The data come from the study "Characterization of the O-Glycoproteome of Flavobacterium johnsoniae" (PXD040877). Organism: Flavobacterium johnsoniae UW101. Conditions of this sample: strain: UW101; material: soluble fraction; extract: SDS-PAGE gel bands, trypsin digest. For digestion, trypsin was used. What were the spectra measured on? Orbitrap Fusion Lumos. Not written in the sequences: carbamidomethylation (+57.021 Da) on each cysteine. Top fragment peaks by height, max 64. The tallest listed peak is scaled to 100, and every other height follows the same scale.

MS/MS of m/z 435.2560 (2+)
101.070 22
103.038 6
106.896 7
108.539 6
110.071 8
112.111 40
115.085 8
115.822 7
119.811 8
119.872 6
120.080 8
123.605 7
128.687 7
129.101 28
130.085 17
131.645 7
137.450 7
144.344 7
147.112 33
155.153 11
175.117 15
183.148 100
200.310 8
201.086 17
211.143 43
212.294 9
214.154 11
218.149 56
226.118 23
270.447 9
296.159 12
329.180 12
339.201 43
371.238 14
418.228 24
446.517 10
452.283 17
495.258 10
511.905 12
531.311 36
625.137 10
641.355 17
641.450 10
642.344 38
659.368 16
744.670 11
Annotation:
* 147.112 = y1
* 218.149 = y2
* 418.228 = y4
* 531.311 = y5
* 659.368 = y6
* 211.143 = b2
* 339.201 = b3
* 452.283 = b4
* 129.101 = y1-18
* 130.085 = y1-17
* 329.180 = y3-18
* 641.355 = y6-18
* 642.344 = y6-17
* 112.111 = a1
* 183.148 = a2
* 201.086 = int AE
* 101.070 = imm(Q)
Call: [Delta:H(2)C(2)]-LAQLAEAK
Confidence: 0.90
Modified residues: an acetaldehyde adduct on the N-terminus
Calculated monoisotopic mass: 868.5018 Da
Error: -5.0 ppm
Explained intensity: 67%
Bonds covered: 5 of 7
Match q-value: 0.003
From protein: Acetyl-coenzyme A carboxylase carboxyl transferase subunit beta (accD, A5FJY2)
Order not fixed by the main ion series: L1-A2, A5-E6